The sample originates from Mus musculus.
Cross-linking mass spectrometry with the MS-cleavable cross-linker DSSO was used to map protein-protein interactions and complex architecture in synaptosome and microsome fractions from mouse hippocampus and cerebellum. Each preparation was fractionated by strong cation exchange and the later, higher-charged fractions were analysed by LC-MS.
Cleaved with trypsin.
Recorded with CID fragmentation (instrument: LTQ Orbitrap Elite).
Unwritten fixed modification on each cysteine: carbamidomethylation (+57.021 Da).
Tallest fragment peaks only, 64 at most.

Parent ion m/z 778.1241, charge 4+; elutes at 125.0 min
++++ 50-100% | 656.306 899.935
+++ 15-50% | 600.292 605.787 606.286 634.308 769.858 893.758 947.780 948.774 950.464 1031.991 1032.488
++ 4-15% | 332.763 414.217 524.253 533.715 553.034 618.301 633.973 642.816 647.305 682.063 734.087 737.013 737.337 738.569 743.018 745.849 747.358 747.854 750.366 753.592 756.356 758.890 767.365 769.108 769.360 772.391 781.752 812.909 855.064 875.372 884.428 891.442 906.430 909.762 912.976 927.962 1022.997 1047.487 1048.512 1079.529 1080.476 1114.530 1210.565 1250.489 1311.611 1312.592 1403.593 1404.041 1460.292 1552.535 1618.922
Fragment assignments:
y16++	899.94
b10++	656.31
y16+++	600.29
y18++ isotope	1032.49
y17++	950.46
y18++	1031.99
b9++ isotope	606.29
b9++	605.79
b8+	1047.49
y17+++	633.97
y13++	750.37
b8++	524.25
b7+	884.43
b9+	1210.57
b10-H2O++	647.31
b10+	1311.61
y18-H2O++	1023.00
b3+	414.22
Peptide matches:
  LHYPIMEYYTPTTSSENMRDFATTLK (60%)
Precursor neutral mass: 3108.467 Da